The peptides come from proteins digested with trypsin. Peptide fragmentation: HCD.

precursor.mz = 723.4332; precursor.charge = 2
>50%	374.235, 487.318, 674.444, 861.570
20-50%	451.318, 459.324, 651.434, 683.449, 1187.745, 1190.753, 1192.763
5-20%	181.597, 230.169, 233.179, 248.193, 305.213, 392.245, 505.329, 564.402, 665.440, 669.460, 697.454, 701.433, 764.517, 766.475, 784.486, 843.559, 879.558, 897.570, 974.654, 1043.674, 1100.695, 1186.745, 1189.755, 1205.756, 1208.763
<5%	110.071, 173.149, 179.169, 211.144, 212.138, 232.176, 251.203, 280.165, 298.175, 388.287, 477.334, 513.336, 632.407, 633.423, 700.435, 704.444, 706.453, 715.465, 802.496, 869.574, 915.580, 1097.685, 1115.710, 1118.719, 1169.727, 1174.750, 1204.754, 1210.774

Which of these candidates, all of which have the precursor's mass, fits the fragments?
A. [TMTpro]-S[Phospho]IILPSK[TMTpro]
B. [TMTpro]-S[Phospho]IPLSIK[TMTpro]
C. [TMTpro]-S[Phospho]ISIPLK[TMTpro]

B = [TMTpro]-S[Phospho]IPLSIK[TMTpro].

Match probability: 0.99
Ion assignments:
211.144 internal IP
280.165 internal PLS-H2O
298.175 internal PLS
305.213 whole tag
451.318 y1
487.318 b2-H3PO4
564.402 y2
633.423 y3-H2O
651.434 y3
674.444 prec-H3PO4^2
697.454 b4-H3PO4
764.517 y4
784.486 b5-H3PO4
843.559 y5-H2O
861.570 y5
897.570 b6-H3PO4
974.654 y6